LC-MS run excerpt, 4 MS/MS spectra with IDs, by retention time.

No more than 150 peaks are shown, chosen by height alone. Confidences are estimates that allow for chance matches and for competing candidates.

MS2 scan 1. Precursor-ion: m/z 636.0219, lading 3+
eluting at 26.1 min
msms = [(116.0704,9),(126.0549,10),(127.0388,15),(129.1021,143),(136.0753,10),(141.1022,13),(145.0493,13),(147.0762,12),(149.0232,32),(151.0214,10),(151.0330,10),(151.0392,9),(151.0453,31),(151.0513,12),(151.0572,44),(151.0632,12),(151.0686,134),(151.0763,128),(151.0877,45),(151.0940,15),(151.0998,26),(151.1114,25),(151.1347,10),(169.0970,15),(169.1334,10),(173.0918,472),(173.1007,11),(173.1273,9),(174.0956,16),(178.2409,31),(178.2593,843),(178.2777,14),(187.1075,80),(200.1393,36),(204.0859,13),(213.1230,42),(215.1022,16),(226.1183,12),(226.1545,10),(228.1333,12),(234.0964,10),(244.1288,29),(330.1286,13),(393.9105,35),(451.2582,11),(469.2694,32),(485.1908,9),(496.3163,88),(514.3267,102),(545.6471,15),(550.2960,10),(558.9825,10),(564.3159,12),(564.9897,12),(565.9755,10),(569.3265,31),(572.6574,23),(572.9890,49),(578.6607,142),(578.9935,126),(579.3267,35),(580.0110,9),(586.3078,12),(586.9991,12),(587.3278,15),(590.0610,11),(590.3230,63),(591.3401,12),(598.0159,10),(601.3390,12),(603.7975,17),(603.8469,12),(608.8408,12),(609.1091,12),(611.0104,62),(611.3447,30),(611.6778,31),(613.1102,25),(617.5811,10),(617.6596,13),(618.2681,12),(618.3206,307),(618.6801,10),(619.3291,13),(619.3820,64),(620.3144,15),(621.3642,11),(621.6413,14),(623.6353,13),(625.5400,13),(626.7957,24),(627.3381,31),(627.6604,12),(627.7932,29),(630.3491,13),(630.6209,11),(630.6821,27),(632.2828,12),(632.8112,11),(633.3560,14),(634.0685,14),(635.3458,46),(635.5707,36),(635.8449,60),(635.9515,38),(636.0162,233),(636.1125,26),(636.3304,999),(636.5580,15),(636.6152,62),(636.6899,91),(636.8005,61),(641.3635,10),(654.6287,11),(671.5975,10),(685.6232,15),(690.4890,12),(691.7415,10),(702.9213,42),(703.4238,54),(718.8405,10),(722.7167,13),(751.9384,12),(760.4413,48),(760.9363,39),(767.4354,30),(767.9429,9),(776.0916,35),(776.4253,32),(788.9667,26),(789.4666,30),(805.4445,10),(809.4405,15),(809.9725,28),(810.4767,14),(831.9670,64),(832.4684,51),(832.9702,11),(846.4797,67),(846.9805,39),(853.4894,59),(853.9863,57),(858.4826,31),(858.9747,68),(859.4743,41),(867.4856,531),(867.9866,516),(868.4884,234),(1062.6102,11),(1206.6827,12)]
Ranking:
- DVDTKLKRLHKAQEAPG 0.90
Calculated monoisotopic mass: 1905.0432 Da
Share of listed intensity explained: 32%
Measured neutral mass: 1905.044 Da
Identified fragments: y2 (173.0918), y2 isotope (174.0956), a2 (187.1075), b2 (215.1022), y3-H2O (226.1183), y3 (244.1288), b3 (330.1286), b10++ (603.8469), prec-NH3+++ (630.3491), prec-NH3+++ isotope (630.6821), prec+++ (636.0162), y14++ (788.9667), y14++ isotope (789.4666), b14++ (831.9670), b14++ isotope (832.4684), b14++ 2nd isotope (832.9702), y15++ (846.4797), y15++ isotope (846.9805), b15-H2O++ (858.4826), b15-NH3++ (858.9747), b15-NH3++ isotope (859.4743), b15++ (867.4856), b15++ isotope (867.9866), b15++ 2nd isotope (868.4884), b10 (1206.6827)

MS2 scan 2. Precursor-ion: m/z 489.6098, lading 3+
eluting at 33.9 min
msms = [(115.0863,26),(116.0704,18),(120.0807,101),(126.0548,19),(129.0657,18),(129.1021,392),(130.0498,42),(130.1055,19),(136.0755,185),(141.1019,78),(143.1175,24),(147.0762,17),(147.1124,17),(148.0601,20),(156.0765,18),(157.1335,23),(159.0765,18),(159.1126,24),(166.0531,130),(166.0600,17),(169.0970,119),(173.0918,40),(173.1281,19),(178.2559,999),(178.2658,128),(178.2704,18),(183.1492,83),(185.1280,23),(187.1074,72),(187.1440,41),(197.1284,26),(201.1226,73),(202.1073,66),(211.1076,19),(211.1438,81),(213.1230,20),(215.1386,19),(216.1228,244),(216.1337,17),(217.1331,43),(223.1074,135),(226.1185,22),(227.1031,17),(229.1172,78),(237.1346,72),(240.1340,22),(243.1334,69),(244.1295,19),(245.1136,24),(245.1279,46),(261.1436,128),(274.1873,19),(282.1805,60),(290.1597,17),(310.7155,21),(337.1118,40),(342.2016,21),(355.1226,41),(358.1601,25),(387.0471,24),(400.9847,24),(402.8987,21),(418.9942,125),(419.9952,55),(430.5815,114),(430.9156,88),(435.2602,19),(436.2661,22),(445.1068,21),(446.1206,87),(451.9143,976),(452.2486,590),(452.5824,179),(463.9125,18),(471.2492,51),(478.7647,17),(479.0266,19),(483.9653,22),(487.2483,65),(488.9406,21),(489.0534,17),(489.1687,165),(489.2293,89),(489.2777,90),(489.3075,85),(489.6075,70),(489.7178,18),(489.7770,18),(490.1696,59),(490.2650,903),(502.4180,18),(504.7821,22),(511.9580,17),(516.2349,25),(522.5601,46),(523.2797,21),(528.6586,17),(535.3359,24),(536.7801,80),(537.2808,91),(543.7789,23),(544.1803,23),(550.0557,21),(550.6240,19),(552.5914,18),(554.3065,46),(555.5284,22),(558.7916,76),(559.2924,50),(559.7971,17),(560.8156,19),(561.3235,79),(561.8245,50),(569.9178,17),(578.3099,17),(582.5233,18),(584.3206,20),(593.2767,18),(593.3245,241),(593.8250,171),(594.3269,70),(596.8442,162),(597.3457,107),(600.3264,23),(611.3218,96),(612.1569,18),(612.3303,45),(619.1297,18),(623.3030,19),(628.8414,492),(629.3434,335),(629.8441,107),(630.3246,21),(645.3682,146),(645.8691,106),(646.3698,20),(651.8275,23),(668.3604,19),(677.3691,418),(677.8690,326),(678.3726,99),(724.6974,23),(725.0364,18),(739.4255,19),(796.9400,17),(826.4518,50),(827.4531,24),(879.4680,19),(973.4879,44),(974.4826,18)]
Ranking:
- LPALVM(+15.99)SKGHRIE 0.99
Calculated monoisotopic mass: 1465.8075 Da
Share of listed intensity explained: 47%
Measured neutral mass: 1465.808 Da
Identified fragments: y1-H2O (130.0498), y1 (148.0601), a2 (183.1492), b2 (211.1438), y2-H2O (243.1334), y2 (261.1436), b3 (282.1805), y12+++ (451.9143), y12+++ isotope (452.2486), y12+++ 2nd isotope (452.5824), y8++ (487.2483), prec+++ (489.6075), y9-CH4SO++ (504.7821), y9++ (536.7801), y4-NH3 (537.2808), y4 (554.3065), y10-CH4SO++ (561.3235), y10-CH4SO++ isotope (561.8245), y10-H2O++ (584.3206), y10++ (593.3245), y10++ isotope (593.8250), y10++ 2nd isotope (594.3269), y11-CH4SO++ (596.8442), y11-CH4SO++ isotope (597.3457), y5 (611.3218), y5 isotope (612.3303), y11++ (628.8414), y11++ isotope (629.3434), y11++ 2nd isotope (629.8441), y12-CH4SO++ (645.3682), y12-CH4SO++ isotope (645.8691), y12-CH4SO++ 2nd isotope (646.3698), y12-H2O++ (668.3604), y12++ (677.3691), y12++ isotope (677.8690), y12++ 2nd isotope (678.3726), y6 (739.4255), y7 (826.4518), y7 isotope (827.4531), y8 (973.4879), y8 isotope (974.4826)

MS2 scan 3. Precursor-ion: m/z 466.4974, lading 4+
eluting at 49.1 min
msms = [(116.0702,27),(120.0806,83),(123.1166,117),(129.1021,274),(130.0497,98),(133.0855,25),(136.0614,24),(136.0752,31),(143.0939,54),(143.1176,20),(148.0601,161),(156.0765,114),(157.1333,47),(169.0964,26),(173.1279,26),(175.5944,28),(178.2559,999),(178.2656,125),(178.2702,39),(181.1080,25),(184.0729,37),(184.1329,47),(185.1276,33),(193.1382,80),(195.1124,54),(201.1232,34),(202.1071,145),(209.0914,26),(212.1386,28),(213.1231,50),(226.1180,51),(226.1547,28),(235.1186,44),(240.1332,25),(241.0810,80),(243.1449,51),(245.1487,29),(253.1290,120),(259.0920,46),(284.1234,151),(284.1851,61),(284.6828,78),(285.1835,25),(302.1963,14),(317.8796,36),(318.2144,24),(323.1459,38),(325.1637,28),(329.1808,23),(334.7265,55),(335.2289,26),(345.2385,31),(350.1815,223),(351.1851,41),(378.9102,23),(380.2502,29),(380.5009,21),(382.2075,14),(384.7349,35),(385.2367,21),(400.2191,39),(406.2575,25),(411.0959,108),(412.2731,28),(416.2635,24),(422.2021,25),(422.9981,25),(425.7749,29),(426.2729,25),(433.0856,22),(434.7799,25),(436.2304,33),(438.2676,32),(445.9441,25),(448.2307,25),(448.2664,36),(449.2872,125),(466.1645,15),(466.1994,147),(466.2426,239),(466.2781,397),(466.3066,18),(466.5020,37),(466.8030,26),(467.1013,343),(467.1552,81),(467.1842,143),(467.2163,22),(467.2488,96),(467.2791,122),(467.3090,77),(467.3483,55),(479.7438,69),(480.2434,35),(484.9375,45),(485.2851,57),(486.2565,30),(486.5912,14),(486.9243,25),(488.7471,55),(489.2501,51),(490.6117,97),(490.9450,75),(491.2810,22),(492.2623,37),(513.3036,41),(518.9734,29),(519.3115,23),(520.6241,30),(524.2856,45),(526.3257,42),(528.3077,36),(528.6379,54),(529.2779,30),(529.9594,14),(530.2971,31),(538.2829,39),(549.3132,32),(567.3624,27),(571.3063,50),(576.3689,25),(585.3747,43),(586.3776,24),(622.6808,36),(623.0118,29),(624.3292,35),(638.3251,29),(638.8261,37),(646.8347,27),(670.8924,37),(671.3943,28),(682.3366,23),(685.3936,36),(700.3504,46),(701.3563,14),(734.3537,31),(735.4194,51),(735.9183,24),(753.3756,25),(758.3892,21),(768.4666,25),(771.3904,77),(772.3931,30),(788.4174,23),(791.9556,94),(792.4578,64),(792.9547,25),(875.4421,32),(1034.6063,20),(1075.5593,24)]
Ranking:
- KNPKFMETVAEKALQE 0.90
Calculated monoisotopic mass: 1861.9608 Da
Share of listed intensity explained: 13%
Measured neutral mass: 1861.960 Da
Identified fragments: imm(F) (120.0806), y1-H2O (130.0497), y1 (148.0601), b2-NH3 (226.1180), b2 (243.1449), y2-NH3 (259.0920), b8-H2O++ (479.7438), b8-H2O++ isotope (480.2434), y9-NH3++ (486.2565), b8++ (488.7471), b8++ isotope (489.2501), b13+++ (492.2623), b9-H2O++ (529.2779), b14+++ (529.9594), b9++ (538.2829), y5-NH3 (571.3063), b11++ (638.3251), b11++ isotope (638.8261), y6-NH3 (700.3504), y6-NH3 isotope (701.3563), y7-NH3 (771.3904), y7-NH3 isotope (772.3931), y7 (788.4174), b7 (875.4421), b9 (1075.5593)

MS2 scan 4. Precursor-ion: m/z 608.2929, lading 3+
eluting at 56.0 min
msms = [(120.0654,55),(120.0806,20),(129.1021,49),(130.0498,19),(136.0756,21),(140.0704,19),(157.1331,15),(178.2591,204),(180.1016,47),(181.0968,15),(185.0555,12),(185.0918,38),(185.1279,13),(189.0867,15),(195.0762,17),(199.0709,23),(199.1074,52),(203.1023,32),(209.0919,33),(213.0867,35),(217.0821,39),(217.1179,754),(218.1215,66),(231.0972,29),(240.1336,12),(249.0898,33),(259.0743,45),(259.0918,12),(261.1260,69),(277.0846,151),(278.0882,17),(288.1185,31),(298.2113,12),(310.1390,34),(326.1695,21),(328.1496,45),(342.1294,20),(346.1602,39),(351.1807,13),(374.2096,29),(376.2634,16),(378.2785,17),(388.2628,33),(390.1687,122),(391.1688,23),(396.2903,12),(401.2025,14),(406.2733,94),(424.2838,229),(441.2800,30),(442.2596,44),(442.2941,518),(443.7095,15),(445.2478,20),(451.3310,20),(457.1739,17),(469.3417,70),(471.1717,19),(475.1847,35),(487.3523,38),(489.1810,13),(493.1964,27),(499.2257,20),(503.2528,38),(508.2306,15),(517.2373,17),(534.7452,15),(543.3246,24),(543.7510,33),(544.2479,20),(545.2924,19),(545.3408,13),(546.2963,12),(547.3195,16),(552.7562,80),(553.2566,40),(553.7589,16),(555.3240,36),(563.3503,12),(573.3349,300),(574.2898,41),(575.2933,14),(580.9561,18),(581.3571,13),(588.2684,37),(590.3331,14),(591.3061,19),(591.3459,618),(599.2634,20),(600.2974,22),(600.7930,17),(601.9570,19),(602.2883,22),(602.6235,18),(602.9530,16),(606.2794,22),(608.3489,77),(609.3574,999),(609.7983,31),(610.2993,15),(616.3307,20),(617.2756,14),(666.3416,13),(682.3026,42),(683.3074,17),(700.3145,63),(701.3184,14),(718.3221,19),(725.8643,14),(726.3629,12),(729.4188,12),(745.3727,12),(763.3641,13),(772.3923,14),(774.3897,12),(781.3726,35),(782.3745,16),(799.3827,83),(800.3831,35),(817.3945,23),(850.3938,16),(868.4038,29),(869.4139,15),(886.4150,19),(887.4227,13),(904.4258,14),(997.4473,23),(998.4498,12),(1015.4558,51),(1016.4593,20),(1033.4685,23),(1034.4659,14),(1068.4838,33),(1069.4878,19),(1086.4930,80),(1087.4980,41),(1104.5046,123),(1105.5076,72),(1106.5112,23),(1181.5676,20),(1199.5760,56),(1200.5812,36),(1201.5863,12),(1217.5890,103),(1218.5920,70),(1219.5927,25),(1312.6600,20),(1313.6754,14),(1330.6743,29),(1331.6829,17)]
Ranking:
- ETEEKTVSEALLM(+15.99)EPT 0.99
Calculated monoisotopic mass: 1821.8554 Da
Share of listed intensity explained: 37%
Measured neutral mass: 1821.857 Da
Identified fragments: y1 (120.0654), y2-H2O (199.1074), a2 (203.1023), b2-H2O (213.0867), y2 (217.1179), y2 isotope (218.1215), b2 (231.0972), int SEA (288.1185), int ALL (298.2113), y3-H2O (328.1496), b3-H2O (342.1294), y3 (346.1602), int LLM(+15.99) (374.2096), int LM(+15.99)E (390.1687), int LM(+15.99)E isotope (391.1688), int SEAL (401.2025), b8-H2O++ (443.7095), int ALLM(+15.99) (445.2478), b4-H2O (471.1717), y4-H2O (475.1847), b4 (489.1810), y4 (493.1964), int LLM(+15.99)E (503.2528), b9-H2O++ (508.2306), b9++ (517.2373), b10-H2O++ (543.7510), b10-H2O++ isotope (544.2479), b10++ (552.7562), b10++ isotope (553.2566), b10++ 2nd isotope (553.7589), y5-H2O (588.2684), b5-H2O (599.2634), b11-H2O++ (600.2974), y5 (606.2794), b5 (617.2756), b6-H2O (700.3145), b6-H2O isotope (701.3184), b6 (718.3221), y7-H2O (772.3923), b7-H2O (799.3827), b7-H2O isotope (800.3831), b7 (817.3945), b8-H2O (886.4150), b8-H2O isotope (887.4227), b8 (904.4258), b9-H2O (1015.4558), b9-H2O isotope (1016.4593), b9 (1033.4685), b9 isotope (1034.4659), b10-H2O (1086.4930), b10-H2O isotope (1087.4980), b10 (1104.5046), b10 isotope (1105.5076), b10 2nd isotope (1106.5112), b11-H2O (1199.5760), b11-H2O isotope (1200.5812), b11-H2O 2nd isotope (1201.5863), b11 (1217.5890), b11 isotope (1218.5920), b11 2nd isotope (1219.5927), b12-H2O (1312.6600), b12 (1330.6743), b12 isotope (1331.6829)

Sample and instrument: The sample comes from Homo sapiens. The sample: material: brain tumor tissue; clinical group: medulloblastoma; extract: HLA class II immunoprecipitation (Tü39 and L243). These are peptides measured without any protease digest. Note that the data were acquired on Orbitrap Fusion Lumos with HCD fragmentation.